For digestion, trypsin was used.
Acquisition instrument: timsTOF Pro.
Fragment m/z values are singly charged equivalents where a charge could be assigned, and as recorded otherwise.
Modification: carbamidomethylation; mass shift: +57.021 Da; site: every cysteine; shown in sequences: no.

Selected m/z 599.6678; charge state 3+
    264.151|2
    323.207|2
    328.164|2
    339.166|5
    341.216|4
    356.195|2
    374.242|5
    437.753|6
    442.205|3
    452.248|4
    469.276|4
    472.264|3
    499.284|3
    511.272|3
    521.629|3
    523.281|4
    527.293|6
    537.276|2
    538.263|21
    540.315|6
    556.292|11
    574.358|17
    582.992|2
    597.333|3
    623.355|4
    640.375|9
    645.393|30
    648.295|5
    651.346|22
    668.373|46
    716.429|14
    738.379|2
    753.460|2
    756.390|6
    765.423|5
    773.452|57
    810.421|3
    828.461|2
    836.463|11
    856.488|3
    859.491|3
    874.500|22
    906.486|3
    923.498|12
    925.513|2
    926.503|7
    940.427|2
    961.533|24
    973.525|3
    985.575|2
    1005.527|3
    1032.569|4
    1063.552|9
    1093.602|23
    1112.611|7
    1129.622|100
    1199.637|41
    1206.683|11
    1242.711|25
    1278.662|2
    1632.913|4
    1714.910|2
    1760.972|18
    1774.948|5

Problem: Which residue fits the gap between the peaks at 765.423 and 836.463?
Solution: Measured gap 71.040 versus residue mass 71.037: a match to alanine (A).

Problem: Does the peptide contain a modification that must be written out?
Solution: Yes. What should be reported: lactylation on K15.

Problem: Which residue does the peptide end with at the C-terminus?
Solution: Lysine, symbol K.

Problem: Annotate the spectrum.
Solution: 374.242 y4, 574.358 y5, 645.393 y6, 716.429 y7, 773.452 y8, 874.500 y9, 437.753 y9++, 961.533 y10, 1032.569 y11, 1129.622 y12, 1242.711 y13, 328.164 b4, 442.205 b5, 668.373 b7, 765.423 b8, 836.463 b9, 923.498 b10, 856.488 y9-H2O, 472.264 y10-H2O++, 537.276 b6-H2O, 538.263 b6-NH3, 651.346 b7-NH3, 1063.552 b12-H2O, 640.375 a7, 341.216 internal-NII, 356.195 internal-QNI, 469.276 internal-QNII

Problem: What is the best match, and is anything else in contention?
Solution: GAAQNIIPASTGAAK[Lactyl]AVGK - 90%

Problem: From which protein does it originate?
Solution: Glyceraldehyde-3-phosphate dehydrogenase (Gapdh, P16858), residues 199 to 217; it is shared, with other genes numbering 5.

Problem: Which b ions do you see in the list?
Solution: b4, b5, b7, b8, b9 and b10.